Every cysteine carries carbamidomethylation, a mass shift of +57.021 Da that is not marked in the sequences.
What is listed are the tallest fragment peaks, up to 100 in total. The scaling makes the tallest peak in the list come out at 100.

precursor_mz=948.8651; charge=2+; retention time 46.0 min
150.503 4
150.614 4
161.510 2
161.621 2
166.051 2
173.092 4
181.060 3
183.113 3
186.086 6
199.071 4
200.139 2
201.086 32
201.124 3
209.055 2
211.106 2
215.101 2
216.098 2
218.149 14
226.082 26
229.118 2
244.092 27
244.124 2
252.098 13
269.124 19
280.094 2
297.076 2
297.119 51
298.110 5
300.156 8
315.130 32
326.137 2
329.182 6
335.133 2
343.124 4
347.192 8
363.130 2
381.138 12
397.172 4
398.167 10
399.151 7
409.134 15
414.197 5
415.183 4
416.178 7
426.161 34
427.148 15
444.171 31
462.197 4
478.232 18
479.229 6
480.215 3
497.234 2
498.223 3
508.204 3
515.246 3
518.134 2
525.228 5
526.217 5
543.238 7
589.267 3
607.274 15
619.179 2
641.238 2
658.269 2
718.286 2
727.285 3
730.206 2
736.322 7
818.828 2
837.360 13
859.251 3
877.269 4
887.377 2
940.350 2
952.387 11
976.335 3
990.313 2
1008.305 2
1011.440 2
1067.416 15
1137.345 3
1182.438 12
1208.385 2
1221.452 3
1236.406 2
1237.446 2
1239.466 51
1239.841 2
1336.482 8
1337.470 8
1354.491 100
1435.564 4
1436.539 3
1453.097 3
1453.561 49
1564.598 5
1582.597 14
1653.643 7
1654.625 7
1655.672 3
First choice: ENAEVDGDDDTEEMEAK
How sure: confident, 99%
Lower-ranked matches: none
Monoisotopic mass: 1895.7215 Da
Precursor mass error: -3.1 ppm
Backbone bonds with an ion: 14 of 16
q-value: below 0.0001
Protein: Eukaryotic translation initiation factor 2 subunit 1 (Eif2s1, G3H1M4)
Position in protein: 296-312
Order not shown by the fragments: E1-N2, A16-K17
Annotated peaks: 1354.491 (y12), 1239.466 (y11), 297.119 (b3-H2O), 1453.561 (y13), 426.161 (b4-H2O), 315.130 (b3), 201.086 (internal AE), 444.171 (b4), 244.092 (b2), 226.082 (b2-H2O), 478.232 (y4), 1067.416 (y9), 607.274 (y5), 427.148 (b4-NH3), 218.149 (y2), 1582.597 (y14), 837.360 (y7), 1182.438 (y10), 952.387 (y8), 347.192 (y3), 1337.470 (y12-NH3), 1336.482 (y12-H2O), 300.156 (internal AEV), 736.322 (y6), 1653.643 (y15), 543.238 (b5), 416.178 (a4), 329.182 (y3-H2O), 186.086 (internal NA), 525.228 (b5-H2O), 414.197 (internal NAEV), 526.217 (b5-NH3), 1564.598 (y14-H2O), 415.183 (internal AEVD), 173.092 (internal AE-CO), 1435.564 (y13-H2O), 201.124 (y2-NH3), 515.246 (a5), 727.285 (y13²⁺), 1436.539 (y13-NH3), 589.267 (y5-H2O), 1221.452 (y11-H2O), 229.118 (internal EV), 200.139 (y2-H2O), 658.269 (b6), 940.350 (parent-NH3²⁺), 216.098 (a2), 718.286 (y13-H2O²⁺), 215.101 (internal VD), 641.238 (b6-NH3), 211.106 (internal EV-H2O)

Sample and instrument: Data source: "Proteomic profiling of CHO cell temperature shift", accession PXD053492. The sample derives from Cricetulus griseus. Experimental condition: strain: CHO-K1 (monoclonal antibody producing); material: cells; medium: SFM-II; treatment: temperature shift to 31 °C. Digested with trypsin. Setup: Orbitrap Eclipse, HCD.